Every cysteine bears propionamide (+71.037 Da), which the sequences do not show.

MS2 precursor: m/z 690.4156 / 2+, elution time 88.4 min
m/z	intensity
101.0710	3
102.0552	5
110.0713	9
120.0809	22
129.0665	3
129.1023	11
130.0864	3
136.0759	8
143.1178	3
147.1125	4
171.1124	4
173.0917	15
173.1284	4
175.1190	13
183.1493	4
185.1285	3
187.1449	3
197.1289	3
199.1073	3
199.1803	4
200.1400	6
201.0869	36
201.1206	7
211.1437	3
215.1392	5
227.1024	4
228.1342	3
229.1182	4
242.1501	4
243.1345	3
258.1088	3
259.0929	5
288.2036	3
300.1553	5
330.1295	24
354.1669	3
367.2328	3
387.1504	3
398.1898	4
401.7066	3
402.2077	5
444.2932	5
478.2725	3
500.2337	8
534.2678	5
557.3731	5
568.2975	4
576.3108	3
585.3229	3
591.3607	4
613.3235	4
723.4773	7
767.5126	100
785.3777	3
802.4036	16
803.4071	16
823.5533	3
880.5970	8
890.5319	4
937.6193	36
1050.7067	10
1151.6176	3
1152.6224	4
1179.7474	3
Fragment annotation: 102.0552: imm E; 143.1178: int. LG-CO; 171.1124: int. LG; 173.0917: a2; 175.1190: y1; 183.1493: int. LP-CO; 201.0869: b2; 211.1437: int. LP; 215.1392: int. EL-CO; 243.1345: int. EL; 259.0929: int. EE; 288.2036: y2; 300.1553: int. ELG; 330.1295: b3; 444.2932: y4; 500.2337: b5; 557.3731: y5; 585.3229: a6; 613.3235: b6; 767.5126: y7; 880.5970: y8; 937.6193: y9; 1050.7067: y10; 1179.7474: y11
Proposed sequence: AEELGLPILGVLR
Confidence in the match: near certain, 99%
Modified residues: none; Formula: C63H110N16O18; Calculated mass: 1378.8184 Da; Precursor mass error: -1.3 ppm; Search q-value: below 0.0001; Species: Bos taurus; Residues whose order the peaks leave open: A1-E2, P7-I8, G10-V11

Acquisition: Source species: Bos taurus. Sample conditions: strain: German Holstein; material: kidney cortex and medulla; medium: total mixed ration, 15% crude protein. The peptides come from proteins digested with trypsin. Spectra from Q Exactive HF.